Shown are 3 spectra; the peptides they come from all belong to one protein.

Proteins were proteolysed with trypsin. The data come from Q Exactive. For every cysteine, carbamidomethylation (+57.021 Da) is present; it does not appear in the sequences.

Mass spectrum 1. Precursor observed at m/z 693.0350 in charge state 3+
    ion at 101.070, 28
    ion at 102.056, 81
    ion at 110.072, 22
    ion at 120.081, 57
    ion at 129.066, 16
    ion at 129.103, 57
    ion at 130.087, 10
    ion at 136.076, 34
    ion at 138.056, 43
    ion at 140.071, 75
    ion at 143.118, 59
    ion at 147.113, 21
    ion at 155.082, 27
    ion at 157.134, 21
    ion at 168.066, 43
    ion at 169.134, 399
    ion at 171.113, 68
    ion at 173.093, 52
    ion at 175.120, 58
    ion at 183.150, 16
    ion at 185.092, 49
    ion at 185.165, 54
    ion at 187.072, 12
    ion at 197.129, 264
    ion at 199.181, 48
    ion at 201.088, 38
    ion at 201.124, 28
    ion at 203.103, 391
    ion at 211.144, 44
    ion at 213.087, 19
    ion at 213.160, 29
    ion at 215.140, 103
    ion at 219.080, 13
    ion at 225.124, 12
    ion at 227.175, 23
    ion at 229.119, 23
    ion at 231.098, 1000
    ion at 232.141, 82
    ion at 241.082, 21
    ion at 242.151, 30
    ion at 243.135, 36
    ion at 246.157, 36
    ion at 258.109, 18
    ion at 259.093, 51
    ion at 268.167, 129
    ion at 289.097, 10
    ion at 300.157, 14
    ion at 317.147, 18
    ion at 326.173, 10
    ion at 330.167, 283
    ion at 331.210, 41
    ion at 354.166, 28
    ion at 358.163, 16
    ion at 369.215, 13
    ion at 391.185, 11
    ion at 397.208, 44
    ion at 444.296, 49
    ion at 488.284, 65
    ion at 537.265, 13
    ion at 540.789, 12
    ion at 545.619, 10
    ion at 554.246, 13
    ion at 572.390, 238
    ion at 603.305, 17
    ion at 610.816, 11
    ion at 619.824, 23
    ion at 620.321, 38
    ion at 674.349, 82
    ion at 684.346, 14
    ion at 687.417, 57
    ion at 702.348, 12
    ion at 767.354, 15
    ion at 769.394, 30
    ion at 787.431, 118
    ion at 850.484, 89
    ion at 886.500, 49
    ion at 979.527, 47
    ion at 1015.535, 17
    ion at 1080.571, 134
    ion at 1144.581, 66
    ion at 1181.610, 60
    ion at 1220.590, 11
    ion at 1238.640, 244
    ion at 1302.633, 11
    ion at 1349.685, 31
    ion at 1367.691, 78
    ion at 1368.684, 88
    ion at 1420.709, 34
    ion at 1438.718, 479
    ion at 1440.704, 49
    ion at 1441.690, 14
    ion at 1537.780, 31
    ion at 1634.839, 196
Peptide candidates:
#1 TEVLPVAEGTTEYDKLVGR - 99%
Fragment annotation: 175.120: y1, 232.141: y2, 331.210: y3, 444.296: y4, 572.390: y5, 687.417: y6, 850.484: y7, 979.527: y8, 1080.571: y9, 540.789: y9^2, 1181.610: y10, 1238.640: y11, 619.824: y11^2, 1367.691: y12, 684.346: y12^2, 1438.718: y13, 1537.780: y14, 769.394: y14^2, 1634.839: y15, 231.098: b2, 330.167: b3, 610.816: y11-H2O^2, 1349.685: y12-H2O, 1420.709: y13-H2O, 213.087: b2-H2O, 203.103: a2, 143.118: internal VA-CO, 169.134: internal PV-CO, 171.113: internal VA, 173.093: internal AE-CO, 183.150: internal LP-CO, 185.165: internal VL-CO, 187.072: internal EG, 197.129: internal PV, 201.088: internal AE, 201.124: internal EV-CO, 211.144: internal LP, 213.160: internal VL, 229.119: internal EV, 258.109: internal AEG, 268.167: internal PVA, 300.157: internal VAE, 397.208: internal PVAE, 102.056: E immonium, 136.076: Y immonium, 1368.684: y12 13C
Likely also present: EIEEVIADLEAR, 2+, precursor 693.86. Ions: 243.135: b2, 246.157: y2, 488.284: y4, 674.349: y6, 787.431: y7, 886.500: y8, 1144.581: y10

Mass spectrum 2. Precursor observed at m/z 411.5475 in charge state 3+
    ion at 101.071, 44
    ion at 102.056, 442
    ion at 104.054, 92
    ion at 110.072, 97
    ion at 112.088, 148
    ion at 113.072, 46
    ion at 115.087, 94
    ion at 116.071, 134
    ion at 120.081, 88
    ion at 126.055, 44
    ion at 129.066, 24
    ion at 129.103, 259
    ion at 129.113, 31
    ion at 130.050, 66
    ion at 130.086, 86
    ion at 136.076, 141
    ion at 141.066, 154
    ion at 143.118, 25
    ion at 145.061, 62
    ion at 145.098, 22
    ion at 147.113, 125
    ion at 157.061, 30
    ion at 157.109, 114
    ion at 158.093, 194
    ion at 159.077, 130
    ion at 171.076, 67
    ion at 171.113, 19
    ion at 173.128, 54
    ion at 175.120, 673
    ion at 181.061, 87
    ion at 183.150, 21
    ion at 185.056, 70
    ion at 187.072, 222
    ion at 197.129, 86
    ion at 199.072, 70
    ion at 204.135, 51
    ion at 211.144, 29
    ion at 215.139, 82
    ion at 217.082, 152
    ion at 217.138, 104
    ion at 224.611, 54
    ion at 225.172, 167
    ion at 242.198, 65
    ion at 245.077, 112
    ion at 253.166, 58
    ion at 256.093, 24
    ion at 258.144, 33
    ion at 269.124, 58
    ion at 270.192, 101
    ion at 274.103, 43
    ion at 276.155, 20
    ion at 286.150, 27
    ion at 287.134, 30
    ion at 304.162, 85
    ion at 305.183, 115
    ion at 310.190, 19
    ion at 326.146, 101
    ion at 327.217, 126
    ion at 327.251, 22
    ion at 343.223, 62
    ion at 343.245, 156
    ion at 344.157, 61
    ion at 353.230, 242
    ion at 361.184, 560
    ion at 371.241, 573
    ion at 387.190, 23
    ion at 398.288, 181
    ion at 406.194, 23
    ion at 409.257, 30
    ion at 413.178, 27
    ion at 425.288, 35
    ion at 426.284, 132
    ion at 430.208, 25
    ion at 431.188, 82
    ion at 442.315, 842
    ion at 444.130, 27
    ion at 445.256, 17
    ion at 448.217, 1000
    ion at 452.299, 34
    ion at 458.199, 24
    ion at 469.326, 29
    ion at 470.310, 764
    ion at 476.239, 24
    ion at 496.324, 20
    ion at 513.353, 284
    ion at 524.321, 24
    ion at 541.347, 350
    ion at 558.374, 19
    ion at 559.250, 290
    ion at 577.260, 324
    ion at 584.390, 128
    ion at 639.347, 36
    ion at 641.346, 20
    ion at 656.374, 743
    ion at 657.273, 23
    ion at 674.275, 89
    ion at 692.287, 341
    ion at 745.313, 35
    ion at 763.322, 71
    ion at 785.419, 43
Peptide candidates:
#1 RITVADESGER - 99%
Fragment annotation: 175.120: y1, 304.162: y2, 361.184: y3, 448.217: y4, 224.611: y4^2, 577.260: y5, 692.287: y6, 763.322: y7, 270.192: b2, 371.241: b3, 470.310: b4, 541.347: b5, 656.374: b6, 785.419: b7, 157.109: y1-H2O, 158.093: y1-NH3, 286.150: y2-H2O, 287.134: y2-NH3, 344.157: y3-NH3, 430.208: y4-H2O, 431.188: y4-NH3, 559.250: y5-H2O, 674.275: y6-H2O, 745.313: y7-H2O, 253.166: b2-NH3, 353.230: b3-H2O, 452.299: b4-H2O, 524.321: b5-NH3, 639.347: b6-NH3, 129.113: a1, 242.198: a2, 343.245: a3, 442.315: a4, 513.353: a5, 143.118: internal VA-CO, 145.061: internal SG, 159.077: internal AD-CO, 171.113: internal VA, 187.072: internal AD, 197.129: internal IT-H2O, 199.072: internal ES-H2O, 215.139: internal IT, 217.082: internal ES, 245.077: internal DE, 256.093: internal ESG-H2O, 274.103: internal ESG, 387.190: internal TVAD, 102.056: E immonium, 112.088: R-NH3 immonium

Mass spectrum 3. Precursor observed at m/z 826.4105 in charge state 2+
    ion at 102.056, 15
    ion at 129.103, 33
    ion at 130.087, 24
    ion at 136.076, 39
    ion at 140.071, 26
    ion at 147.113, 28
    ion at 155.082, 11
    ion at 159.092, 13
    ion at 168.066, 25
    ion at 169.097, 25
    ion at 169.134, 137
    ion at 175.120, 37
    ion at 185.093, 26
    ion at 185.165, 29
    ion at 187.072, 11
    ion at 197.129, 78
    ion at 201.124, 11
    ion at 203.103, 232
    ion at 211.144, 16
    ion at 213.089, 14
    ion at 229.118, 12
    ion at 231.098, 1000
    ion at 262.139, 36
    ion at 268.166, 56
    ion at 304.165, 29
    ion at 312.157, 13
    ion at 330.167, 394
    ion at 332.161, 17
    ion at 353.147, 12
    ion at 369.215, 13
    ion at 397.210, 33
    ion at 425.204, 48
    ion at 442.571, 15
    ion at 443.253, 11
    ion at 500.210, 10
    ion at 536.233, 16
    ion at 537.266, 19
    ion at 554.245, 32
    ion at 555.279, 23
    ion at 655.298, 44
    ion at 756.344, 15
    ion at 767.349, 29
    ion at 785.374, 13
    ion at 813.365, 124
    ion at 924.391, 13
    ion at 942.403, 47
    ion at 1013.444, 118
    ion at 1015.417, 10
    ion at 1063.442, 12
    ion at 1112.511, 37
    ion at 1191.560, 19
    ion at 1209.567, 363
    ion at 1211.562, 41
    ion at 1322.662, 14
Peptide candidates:
#1 TEVLPVAEGTTEYDK - 99%
Fragment annotation: 147.113: y1, 262.139: y2, 425.204: y3, 554.245: y4, 655.298: y5, 756.344: y6, 813.365: y7, 942.403: y8, 1013.444: y9, 1112.511: y10, 1209.567: y11, 1322.662: y12, 231.098: b2, 330.167: b3, 443.253: b4, 129.103: y1-H2O, 130.087: y1-NH3, 536.233: y4-H2O, 924.391: y8-H2O, 1191.560: y11-H2O, 213.089: b2-H2O, 312.157: b3-H2O, 203.103: a2, 169.134: internal PV-CO, 187.072: internal EG, 197.129: internal PV, 201.124: internal EV-CO, 211.144: internal LP, 229.118: internal EV, 268.166: internal PVA, 397.210: internal PVAE, 555.279: internal PVAEGT, 102.056: E immonium, 136.076: Y immonium

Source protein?
DNA-directed RNA polymerase subunit beta (rpoB, A0AA87NM94, Treponema medium).

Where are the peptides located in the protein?
TEVLPVAEGTTEYDK (220-234), TEVLPVAEGTTEYDKLVGR (220-238), RITVADESGER (243-253).

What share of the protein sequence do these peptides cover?
Coverage: 30 of 1165 residues, 3%.